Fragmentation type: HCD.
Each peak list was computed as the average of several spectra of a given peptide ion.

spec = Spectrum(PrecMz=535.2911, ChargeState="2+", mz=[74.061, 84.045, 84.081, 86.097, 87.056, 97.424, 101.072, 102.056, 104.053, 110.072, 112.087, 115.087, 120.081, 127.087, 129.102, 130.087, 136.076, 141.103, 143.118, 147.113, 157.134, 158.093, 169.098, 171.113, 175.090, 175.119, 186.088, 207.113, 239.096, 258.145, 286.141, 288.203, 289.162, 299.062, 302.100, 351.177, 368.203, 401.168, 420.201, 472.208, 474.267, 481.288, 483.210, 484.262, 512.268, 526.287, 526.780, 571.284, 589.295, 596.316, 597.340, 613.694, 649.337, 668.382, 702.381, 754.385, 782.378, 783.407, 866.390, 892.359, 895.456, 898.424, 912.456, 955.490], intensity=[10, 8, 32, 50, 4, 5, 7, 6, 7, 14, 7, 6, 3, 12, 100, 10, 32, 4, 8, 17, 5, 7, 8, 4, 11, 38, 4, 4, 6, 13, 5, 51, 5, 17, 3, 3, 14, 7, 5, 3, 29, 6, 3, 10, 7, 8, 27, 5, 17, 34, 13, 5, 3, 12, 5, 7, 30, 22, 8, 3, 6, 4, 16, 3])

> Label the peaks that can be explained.
y1+: 175.119
y2+: 288.203
y4+: 474.267
y5+: 589.295
y6+: 702.381
b3+: 368.203
b4+: 481.288
b5+: 596.316
b7+: 782.378
b8+: 895.456
y1-NH3+: 158.093
y5-H2O+: 571.284
y8-NH3+: 955.490
b3-NH3+: 351.177
a7+: 754.385
precursor-H2O++: 526.287
precursor-NH3++: 526.780
internal-IN(+0.98)G: 286.141
internal-N(+0.98)GE: 302.100
imm. E-H2O: 84.045
imm. L/I: 86.097
imm. N: 87.056
imm. E: 102.056
imm. R-NH3: 112.087

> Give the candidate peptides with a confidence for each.
PNRIN(+0.98)GEIR
Match confidence: very strong, 99%

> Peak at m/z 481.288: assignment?
That peak, m/z 481.288, is b4+: the first 4 residues (PNRI), charge 1+.

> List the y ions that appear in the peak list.
y1, y2, y4, y5 and y6.